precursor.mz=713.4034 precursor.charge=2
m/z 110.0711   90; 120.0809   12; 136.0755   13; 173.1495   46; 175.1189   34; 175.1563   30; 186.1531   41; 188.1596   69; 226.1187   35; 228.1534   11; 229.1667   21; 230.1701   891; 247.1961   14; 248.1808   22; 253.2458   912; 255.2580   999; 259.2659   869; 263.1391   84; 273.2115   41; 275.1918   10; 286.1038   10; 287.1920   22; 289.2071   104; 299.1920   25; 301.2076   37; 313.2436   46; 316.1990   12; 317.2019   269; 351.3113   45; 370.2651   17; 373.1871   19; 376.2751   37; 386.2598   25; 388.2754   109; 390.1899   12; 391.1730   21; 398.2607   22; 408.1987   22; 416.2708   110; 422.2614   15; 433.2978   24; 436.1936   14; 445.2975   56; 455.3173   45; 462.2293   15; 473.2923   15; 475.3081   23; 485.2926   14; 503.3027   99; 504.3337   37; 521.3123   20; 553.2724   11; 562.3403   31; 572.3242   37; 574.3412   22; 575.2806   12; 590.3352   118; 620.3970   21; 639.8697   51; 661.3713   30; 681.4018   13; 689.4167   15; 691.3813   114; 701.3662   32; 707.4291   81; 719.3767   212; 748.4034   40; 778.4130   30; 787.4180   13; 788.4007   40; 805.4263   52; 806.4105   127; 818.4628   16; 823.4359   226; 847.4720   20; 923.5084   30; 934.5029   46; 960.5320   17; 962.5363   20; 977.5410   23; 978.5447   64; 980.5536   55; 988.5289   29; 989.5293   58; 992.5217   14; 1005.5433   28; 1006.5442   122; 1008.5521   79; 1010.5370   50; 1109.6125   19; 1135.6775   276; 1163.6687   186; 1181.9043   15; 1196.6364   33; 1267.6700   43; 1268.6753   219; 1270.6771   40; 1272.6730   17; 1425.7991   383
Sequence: (tmt)-SVSSESK(tmt)PF
Chance of being right: 0.99
Alternatives: n/a
Mods: a TMT 6/10/11-plex tag on the N-terminus and a TMT 6/10/11-plex tag on K7 | Elemental formula: C58[13C]8H106N12[15N]2O20 | Calculated monoisotopic mass: 1424.7917 Da | Precursor error: +0.4 ppm | From protein: Cupin type-1 domain-containing protein (KIW84_056028, A0A9D4X1R0) | Residues: 246-254 | Protein's organism: Pisum sativum | Measured neutral mass: 1424.792 Da
Assigned peaks: 263.14 = y2+, 620.40 = y3+, 707.43 = y4+, 923.51 = y6+, 1010.54 = y7+, 1109.61 = y8+, 317.20 = b1+, 416.27 = b2+, 503.30 = b3+, 590.34 = b4+, 719.38 = b5+, 806.41 = b6+, 1163.67 = b7+, 689.42 = y4-H2O+, 818.46 = y5-H2O+, 992.52 = y7-H2O+, 398.26 = b2-H2O+, 485.29 = b3-H2O+, 572.32 = b4-H2O+, 701.37 = b5-H2O+, 788.40 = b6-H2O+, 289.21 = a1+, 388.28 = a2+, 475.31 = a3+, 562.34 = a4+, 691.38 = a5+, 778.41 = a6+, 1135.68 = a7+, 1425.80 = precursor+, 574.34 = internal ESK(tmt), 661.37 = internal SESK(tmt), 120.08 = imm(F), 230.17 = cleaved tag

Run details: Sampled organism(s): Lathyrus oleraceus subsp. oleraceus. Experimental condition: material: seed protein isolate. Protease for the digest: trypsin. MS used: Q Exactive.